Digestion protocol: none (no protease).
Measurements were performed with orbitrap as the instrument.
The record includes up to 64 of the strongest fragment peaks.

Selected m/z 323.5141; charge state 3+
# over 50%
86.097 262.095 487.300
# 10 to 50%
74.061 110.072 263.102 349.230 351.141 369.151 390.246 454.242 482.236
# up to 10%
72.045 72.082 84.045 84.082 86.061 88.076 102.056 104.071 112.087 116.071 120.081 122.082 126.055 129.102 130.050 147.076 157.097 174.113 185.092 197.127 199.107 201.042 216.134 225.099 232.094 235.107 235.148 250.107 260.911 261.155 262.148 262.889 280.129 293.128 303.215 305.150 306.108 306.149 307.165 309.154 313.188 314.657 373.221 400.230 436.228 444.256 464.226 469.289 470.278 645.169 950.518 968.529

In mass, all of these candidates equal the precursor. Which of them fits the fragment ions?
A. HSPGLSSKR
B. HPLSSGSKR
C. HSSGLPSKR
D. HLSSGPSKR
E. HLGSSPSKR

Answer: C
Matched fragment ions of the b and y series: 3 for A, 2 for B, 6 for C, 4 for D and 4 for E.

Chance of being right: 0.99
Interpreted peaks:
487.30 y4
86.10 imm(L/I)
369.15 b4
110.07 imm(H)
390.25 y3
482.24 b5
454.24 a5
351.14 b4-H2O
225.10 b2
968.53 precursor
303.22 y2
84.08 imm(K-NH3)
469.29 y4-H2O
470.28 y4-NH3
464.23 b5-H2O
185.09 internal PS
373.22 y3-NH3
157.10 internal PS-CO
232.09 internal SSG
216.13 internal SK
112.09 imm(R-NH3)
235.15 y4-H2O++
313.19 internal PSK